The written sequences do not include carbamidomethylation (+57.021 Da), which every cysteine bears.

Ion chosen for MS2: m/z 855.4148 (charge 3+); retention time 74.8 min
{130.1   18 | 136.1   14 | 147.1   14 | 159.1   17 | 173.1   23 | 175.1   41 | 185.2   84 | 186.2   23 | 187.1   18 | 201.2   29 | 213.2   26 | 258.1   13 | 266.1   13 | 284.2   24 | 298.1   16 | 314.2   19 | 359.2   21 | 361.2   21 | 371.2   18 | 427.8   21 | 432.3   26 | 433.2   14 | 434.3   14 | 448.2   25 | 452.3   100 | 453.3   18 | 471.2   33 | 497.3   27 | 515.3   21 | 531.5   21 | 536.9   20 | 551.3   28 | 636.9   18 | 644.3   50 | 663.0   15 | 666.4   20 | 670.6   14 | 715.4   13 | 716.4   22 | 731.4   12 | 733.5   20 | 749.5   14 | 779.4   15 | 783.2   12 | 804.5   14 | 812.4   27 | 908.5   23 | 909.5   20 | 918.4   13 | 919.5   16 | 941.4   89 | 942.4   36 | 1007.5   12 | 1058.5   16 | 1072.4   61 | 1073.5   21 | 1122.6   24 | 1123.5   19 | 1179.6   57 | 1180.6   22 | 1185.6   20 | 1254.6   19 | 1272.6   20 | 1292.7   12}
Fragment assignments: 147.1: y1, 284.2: y2, 452.3: y4, 551.3: y5, 666.4: y6, 779.4: y7, 908.5: y8, 1007.5: y9, 1122.6: y10, 1179.6: y11, 1292.7: y12, 136.1: b2++, 515.3: b4, 258.1: b4++, 644.3: b5, 371.2: b6++, 812.4: b7, 941.4: b8, 471.2: b8++, 1072.4: b9, 536.9: b9++, 1185.6: b10, 1272.6: b11, 636.9: b11++, 130.1: y1-NH3, 497.3: b4-H2O, 1254.6: b11-H2O, 453.3: y4 isotope, 942.4: b8 isotope, 1073.5: b9 isotope, 1123.5: y10 isotope, 1180.6: y11 isotope
Peptide matches:
  RNEDEPAEMLSIGDVEIDVPAHK (99%)
Calculated mass: 2563.2224 Da; Mass error: +0.1 ppm; Matched intensity: 58%; Residues whose order the peaks leave open: R1-N2, E3-D4, P20-A21

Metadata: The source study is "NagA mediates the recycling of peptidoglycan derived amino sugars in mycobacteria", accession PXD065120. The sample originates from Mycolicibacterium smegmatis. Recorded for this sample: material: whole cells; medium: Middlebrook 7H9; time: mid-exponential phase (OD600 0.8); genotype: wild type. Enzyme used for proteolysis: trypsin. Data acquired on Orbitrap Fusion. Fragments were measured at unit resolution, so match them within 0.5 m/z.